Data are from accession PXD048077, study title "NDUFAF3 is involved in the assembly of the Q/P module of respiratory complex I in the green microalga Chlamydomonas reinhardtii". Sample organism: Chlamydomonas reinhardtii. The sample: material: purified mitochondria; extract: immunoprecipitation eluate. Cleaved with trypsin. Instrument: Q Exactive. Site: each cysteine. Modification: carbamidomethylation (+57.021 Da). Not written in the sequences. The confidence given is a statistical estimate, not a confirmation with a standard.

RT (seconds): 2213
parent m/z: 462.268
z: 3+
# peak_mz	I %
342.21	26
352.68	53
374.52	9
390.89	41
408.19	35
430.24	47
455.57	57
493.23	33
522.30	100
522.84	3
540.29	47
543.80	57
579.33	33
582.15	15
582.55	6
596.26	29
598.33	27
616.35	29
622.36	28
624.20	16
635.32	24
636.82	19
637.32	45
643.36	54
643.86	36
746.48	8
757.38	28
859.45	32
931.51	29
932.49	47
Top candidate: VELLADKN(deam)GGLVR, probability 35%
Labelled peaks: 522.30 = y10²⁺; 643.36 = y12²⁺; 430.24 = y8²⁺; 616.35 = y6; 342.21 = b3